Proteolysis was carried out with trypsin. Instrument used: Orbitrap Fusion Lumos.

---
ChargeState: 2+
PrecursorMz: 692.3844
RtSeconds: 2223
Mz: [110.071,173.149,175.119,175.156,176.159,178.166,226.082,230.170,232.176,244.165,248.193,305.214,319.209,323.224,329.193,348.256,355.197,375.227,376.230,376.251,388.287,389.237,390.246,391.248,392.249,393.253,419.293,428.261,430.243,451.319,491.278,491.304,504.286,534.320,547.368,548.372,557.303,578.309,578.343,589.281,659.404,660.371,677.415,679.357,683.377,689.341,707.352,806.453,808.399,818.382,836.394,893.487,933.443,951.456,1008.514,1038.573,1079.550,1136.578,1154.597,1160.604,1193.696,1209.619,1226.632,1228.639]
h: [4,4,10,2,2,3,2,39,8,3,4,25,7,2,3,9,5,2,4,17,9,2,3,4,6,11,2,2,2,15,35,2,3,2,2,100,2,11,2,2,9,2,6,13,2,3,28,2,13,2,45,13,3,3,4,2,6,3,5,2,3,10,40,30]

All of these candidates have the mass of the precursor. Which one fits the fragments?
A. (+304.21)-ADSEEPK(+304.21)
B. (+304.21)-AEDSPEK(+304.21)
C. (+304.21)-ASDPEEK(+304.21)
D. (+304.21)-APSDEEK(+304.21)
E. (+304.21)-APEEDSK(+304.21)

A fits best. Counting the matched b and y ions gives 12 for A, 6 for B, 6 for C, 4 for D and 4 for E.

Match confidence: 99%
Identified fragments: y1 451.319; y2 548.372; y3 677.415; y4 806.453; y5 893.487; y6 1008.514; b1 376.251; b2 491.278; b3 578.309; b4 707.352; b5 836.394; b6 933.443; y3-H2O 659.404; b4-H2O 689.341; b5-H2O 818.382; a1 348.256; a4 679.357; a5 808.399; parent-H2O²⁺ 683.377; cleaved tag 305.214